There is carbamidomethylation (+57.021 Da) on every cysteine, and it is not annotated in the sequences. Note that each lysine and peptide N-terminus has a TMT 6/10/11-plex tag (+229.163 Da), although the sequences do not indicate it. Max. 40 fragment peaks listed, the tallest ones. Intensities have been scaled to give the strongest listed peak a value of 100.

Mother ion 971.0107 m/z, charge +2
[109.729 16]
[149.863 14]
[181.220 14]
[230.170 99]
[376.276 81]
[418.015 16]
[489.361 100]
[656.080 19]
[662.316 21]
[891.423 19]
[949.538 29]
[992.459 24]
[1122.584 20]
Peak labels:
mz,ion
230.170,intact tag
376.276,y1
489.361,y2
662.316,b4
891.423,b7
992.459,b8
Assignment: SCGQASATPFTDIK - fairly high, 90%
PTMs: only the fixed ones
Chemical formula: C78[13C]8H139N19[15N]2O27S
Monoisotopic mass: 1940.0079 Da
Precursor error: -0.5 ppm
Explained intensity: 73%
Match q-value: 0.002
Observed mass: 1940.007 Da
Order taken from the database: S1-Q4, A5-A7, P9-D12

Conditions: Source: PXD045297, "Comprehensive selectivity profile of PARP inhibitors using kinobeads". Sample origin: Homo sapiens. Recorded for this sample: material: lysate mix of HEK293, K-562, HepG2 cells and placenta; method: kinobeads pull-down, TMT labelled. Enzymatic digestion was performed using trypsin.